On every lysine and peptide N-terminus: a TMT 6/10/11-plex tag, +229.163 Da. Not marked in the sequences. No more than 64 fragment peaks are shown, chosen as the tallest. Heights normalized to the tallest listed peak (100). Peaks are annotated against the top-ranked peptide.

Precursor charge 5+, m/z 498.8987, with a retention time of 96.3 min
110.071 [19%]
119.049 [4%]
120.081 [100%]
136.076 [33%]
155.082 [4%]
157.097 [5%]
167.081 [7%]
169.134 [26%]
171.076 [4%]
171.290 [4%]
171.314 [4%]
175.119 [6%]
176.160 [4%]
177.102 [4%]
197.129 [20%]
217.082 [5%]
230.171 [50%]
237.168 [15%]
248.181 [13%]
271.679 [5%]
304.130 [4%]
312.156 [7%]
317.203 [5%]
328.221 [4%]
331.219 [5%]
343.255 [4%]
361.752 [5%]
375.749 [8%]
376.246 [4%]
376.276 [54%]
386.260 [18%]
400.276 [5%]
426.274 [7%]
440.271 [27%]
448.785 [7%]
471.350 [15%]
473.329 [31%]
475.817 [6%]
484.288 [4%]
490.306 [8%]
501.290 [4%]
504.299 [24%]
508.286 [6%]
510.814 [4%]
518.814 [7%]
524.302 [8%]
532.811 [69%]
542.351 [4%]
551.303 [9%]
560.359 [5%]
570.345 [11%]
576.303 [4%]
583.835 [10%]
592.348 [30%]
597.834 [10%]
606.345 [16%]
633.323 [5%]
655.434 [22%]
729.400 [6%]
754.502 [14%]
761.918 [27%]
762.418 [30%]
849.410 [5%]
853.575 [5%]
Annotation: 120.081 imm. F, 136.076 imm. Y, 167.081 int(S[Dehydrated]P), 169.134 int(PV-CO), 197.129 int(PV), 217.082 int(TD), 230.171 intact tag, 237.168 y2 2+, 271.679 y3 2+, 312.156 int(DPV), 328.221 y4 2+, 375.749 b2 2+, 376.276 y1, 440.271 b3 2+, 473.329 y2, 475.817 y7 2+, 504.299 b4 2+, 524.302 b5-NH3 2+, 532.811 b5 2+, 542.351 y3, 597.834 b6-NH3 2+, 606.345 b6 2+, 655.434 y4, 754.502 y5, 761.918 b9-H2O 2+, 762.418 b9-NH3 2+, 853.575 y6
Possible peptides:
* KYEQGFITDPVVLS[Dehydrated]PK (good)
Formula: C109[13C]12H191N22[15N]3O30 | Calculated monoisotopic mass: 2489.4502 Da | Backbone bonds with an ion: 12 of 15 | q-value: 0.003 | Taxon: Homo sapiens | Precursor neutral mass: 2489.457 Da

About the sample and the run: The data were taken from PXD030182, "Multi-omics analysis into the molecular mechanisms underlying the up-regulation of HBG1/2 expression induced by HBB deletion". Material from Homo sapiens was analysed. The study asks how homozygous knockout of HBB in the human erythroid progenitor cell line HUDEP2 leads to up-regulation of HBG1/2 (fetal globin). Wild-type and HBB-knockout cells (three biological replicates each) were compared by ATAC-seq, RNA-seq, TMT-labelled proteomics and TiO2-enriched phosphoproteomics. Protein digestion was performed with trypsin. The instrument was LTQ Orbitrap, and the fragmentation method was HCD.